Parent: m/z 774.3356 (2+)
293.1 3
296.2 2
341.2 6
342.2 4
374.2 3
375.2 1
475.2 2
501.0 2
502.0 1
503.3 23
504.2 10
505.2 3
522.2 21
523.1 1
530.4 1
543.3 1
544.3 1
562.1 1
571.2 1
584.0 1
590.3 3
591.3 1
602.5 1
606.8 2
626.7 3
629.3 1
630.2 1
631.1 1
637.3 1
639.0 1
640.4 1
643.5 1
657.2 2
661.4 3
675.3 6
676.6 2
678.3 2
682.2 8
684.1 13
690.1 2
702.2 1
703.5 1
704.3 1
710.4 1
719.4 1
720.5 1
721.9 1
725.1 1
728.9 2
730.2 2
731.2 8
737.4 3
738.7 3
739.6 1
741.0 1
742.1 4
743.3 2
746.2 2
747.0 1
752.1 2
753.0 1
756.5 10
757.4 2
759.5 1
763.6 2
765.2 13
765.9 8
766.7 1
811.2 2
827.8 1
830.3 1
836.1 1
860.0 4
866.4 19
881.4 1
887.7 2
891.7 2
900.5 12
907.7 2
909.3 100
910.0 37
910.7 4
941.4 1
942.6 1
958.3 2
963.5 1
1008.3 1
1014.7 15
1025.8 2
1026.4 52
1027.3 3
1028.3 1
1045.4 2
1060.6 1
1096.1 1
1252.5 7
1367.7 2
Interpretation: (+229.16)-C(+57.02)LSFEC(+57.02)PENY, 99%
Monoisotopic mass: 1546.6635 Da; Intensity explained: 32%; Backbone bonds with an ion: 6 of 9; From protein: Fibulin-1 (Fbln1, D3ZQ25); Position in protein: 553-562; Taxon: Rattus norvegicus; Observed mass: 1546.657 Da; Peptide ends: one end was not made by the enzyme; Residues the ladder does not order: C1-L2, P7-E8, N9-Y10
Annotation: 296.2 (y2), 475.2 (a2), 503.3 (b2), 522.2 (y4), 523.1 (y4 isotope), 590.3 (b3), 591.3 (b3 isotope), 682.2 (y5), 737.4 (b4), 765.2 (precursor-H2O(2+)), 811.2 (y6), 866.4 (b5), 958.3 (y7), 1026.4 (b6), 1252.5 (b8)

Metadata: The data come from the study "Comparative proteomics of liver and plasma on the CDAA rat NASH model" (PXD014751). The sample analysed here came from Rattus norvegicus. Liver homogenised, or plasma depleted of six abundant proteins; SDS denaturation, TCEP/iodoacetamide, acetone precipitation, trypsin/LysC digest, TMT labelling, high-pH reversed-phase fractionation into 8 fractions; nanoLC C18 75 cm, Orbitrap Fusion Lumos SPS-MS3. Experimental condition: strain: Han Wistar (RjHan:WI); time: 12 weeks on diet; diet: CDAA and CSAA animals mixed in one TMT plex. Proteins were proteolysed with trypsin. Instrument = Orbitrap Fusion Lumos; fragmentation = CID. Expect fragment mass errors of up to 0.5 m/z.